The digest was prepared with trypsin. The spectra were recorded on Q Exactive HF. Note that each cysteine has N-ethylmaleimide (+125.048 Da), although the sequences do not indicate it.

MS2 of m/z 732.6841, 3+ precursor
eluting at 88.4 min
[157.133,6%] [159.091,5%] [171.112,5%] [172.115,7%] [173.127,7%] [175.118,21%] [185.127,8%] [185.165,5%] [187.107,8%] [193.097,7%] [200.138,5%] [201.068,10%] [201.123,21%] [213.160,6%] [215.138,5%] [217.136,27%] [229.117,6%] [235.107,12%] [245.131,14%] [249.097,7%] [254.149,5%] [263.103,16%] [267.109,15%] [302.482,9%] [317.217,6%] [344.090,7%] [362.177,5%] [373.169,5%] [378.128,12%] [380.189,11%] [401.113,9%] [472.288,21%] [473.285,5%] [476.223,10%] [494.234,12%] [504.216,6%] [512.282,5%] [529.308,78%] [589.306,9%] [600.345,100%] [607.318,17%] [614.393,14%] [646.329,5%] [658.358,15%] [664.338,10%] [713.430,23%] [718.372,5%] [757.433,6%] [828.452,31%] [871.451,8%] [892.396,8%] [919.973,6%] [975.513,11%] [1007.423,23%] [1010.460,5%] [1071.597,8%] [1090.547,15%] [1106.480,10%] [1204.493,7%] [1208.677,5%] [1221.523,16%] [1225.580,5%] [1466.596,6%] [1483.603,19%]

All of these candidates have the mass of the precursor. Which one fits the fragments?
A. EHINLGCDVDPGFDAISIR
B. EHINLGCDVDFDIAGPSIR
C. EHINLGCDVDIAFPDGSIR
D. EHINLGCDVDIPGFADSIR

Answer: B
b and y ions that find a matching peak: 13 for A, 19 for B, 13 for C and 13 for D.

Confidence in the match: high, 99%
Marked peaks: 157.133 int(IA-CO), 171.112 int(LG), 173.127 int(SI-CO), 175.118 y1, 185.127 int(IA), 201.123 int(SI), 229.117 int(DI), 235.107 int(DF-CO), 249.097 b2-H2O, 263.103 int(DF), 267.109 b2, 344.090 int(CD), 362.177 b3-H2O, 378.128 int(DFD), 380.189 b3, 401.113 int(GCD), 472.288 y4, 476.223 b4-H2O, 494.234 b4, 504.216 b8 2+, 512.282 y5-NH3, 529.308 y5, 589.306 b5-H2O, 600.345 y6, 607.318 b5, 646.329 b6-H2O, 664.338 b6, 713.430 y7, 828.452 y8, 892.396 b7, 975.513 y9, 1007.423 b8, 1090.547 y10, 1106.480 b9, 1204.493 b10-NH3, 1221.523 b10, 1466.596 b12-NH3, 1483.603 b12